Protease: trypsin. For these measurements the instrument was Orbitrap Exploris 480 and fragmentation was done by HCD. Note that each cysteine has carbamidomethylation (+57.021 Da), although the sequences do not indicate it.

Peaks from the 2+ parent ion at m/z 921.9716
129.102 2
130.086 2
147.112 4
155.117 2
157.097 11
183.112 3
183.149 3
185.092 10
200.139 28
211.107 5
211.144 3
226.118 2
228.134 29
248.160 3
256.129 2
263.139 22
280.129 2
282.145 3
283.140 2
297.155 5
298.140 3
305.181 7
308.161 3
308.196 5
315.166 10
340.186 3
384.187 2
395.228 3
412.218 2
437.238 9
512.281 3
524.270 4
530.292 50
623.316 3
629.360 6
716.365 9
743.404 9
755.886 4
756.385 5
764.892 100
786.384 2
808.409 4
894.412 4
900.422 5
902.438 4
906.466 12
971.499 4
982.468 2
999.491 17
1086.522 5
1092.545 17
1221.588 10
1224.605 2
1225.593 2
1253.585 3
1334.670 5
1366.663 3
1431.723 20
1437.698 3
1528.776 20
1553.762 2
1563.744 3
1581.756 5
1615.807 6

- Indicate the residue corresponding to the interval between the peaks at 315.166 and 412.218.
  The residue mass of proline (P) is 97.053, which matches the gap of 97.052.

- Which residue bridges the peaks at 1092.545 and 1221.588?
  Gap 129.043: glutamate (E), residue mass 129.043.

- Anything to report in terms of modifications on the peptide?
  No, nothing to report.

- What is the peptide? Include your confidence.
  {"NISPPLEWYNVPQGTK": "very strong"}

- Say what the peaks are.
  764.89: y(13)++; 530.29: y(5); 228.13: b(2); 200.14: a(2); 1528.78: y(13); 1431.72: y(12); 1092.55: y(9); 906.47: y(8); 157.10: int SP-CO; 1221.59: y(10); 315.17: b(3); 185.09: int SP; 437.24: int PPLE; 716.37: y(12)++; 743.40: y(7); 305.18: y(3); 1615.81: y(14); 629.36: y(6); 308.20: int PPL; 1334.67: y(11); 756.39: y(13)-NH3++; 211.11: b(2)-NH3; 297.16: b(3)-H2O; 147.11: y(1); 808.41: y(14)++; 755.89: y(13)-H2O++; 282.15: int SPP; 512.28: y(5)-H2O; 340.19: int PLE; 183.15: int PL-CO; 623.32: int PPLEW; 298.14: b(3)-NH3; 211.14: int PL; 248.16: y(2); 395.23: int ISPP; 786.38: int PPLEWY; 384.19: int PQGT; 129.10: y(1)-H2O; 226.12: int PQ; 283.14: int PQG; 412.22: b(4); 130.09: y(1)-NH3

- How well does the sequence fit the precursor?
  The m/z should be 921.9729 in theory, so the error is -1.4 ppm.